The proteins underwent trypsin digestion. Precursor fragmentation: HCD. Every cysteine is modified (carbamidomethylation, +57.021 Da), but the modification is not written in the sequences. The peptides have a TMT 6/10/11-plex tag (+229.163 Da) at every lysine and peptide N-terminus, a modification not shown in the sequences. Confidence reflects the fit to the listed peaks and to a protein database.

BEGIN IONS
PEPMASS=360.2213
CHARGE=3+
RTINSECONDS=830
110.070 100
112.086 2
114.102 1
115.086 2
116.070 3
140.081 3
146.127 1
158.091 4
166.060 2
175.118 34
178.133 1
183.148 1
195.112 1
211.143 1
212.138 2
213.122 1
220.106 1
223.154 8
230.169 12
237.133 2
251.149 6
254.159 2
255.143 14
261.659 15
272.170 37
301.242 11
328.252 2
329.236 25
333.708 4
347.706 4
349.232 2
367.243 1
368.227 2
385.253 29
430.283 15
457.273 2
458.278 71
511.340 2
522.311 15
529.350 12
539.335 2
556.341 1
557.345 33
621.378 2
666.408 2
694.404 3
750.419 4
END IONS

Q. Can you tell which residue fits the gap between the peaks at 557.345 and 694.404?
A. The step is 137.059; histidine (H) has residue mass 137.059 and matches it.

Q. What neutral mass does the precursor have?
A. That works out to 1077.642 Da: (m/z − 1.00728) × 3.

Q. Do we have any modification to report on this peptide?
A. No, none to report.

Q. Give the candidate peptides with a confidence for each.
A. VEVHLPR, confident, 99%

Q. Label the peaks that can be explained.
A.
  110.070 imm. H
  458.278 b2+
  272.170 y2+
  175.118 y1+
  557.345 b3+
  385.253 y3+
  329.236 b1+
  261.659 y4++
  430.283 a2+
  522.311 y4+
  255.143 y2-NH3+
  230.169 intact tag
  529.350 a3+
  301.242 a1+
  223.154 int(HL-CO)
  251.149 int(HL)
  158.091 y1-NH3+
  750.419 y6+
  347.706 b4++
  694.404 b4+
  621.378 y5+
  254.159 y2-H2O+
  112.086 imm. R-NH3
  237.133 int(VH)
  368.227 y3-NH3+
  539.335 b3-H2O+
  666.408 a4+
  367.243 y3-H2O+
  183.148 int(LP-CO)
  211.143 int(LP)